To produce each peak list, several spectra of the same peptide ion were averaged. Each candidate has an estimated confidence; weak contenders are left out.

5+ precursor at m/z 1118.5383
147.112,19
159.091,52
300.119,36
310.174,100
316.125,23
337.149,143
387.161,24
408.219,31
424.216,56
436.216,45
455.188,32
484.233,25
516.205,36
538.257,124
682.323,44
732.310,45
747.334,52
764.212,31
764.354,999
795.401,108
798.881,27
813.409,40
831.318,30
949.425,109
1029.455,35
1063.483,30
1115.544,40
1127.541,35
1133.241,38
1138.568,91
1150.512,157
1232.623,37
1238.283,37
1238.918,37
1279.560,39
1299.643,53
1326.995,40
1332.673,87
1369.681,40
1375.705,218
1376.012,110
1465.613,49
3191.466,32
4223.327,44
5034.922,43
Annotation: [(147.112, "y1 +K"), (310.174, "y2 +Y"), (424.216, "y3 +N"), (538.257, "y4 +N"), (764.354, "y6 +PE"), (949.425, "y8 +GQ"), (1063.483, "y9 +N"), (1150.512, "y10 +S"), (1279.560, "y11 +E"), (1465.613, "y12 +W"), (747.334, "y6-NH3"), (337.149, "b3-H2O"), (436.216, "b4-H2O"), (813.409, "b7-H2O"), (300.119, "internal PSD"), (316.125, "internal EW"), (387.161, "internal SNGQ"), (455.188, "internal PENN"), (484.233, "internal PSDIA"), (159.091, "immonium W")]
Match: EPQVYTLPPSREEM[+15.9949]TKNQVSLTC[+57.0215]LVKGFYPSDIAVEWESNGQPENNYK
Probability correct: 0.40
Next best: EPQVYTLPPSREEMTKNQVSLTC[+57.0215]LVKGFYPSDIAVEW[+15.9949]ESNGQPENNYK 0.05

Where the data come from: The data were collected using HCD fragmentation.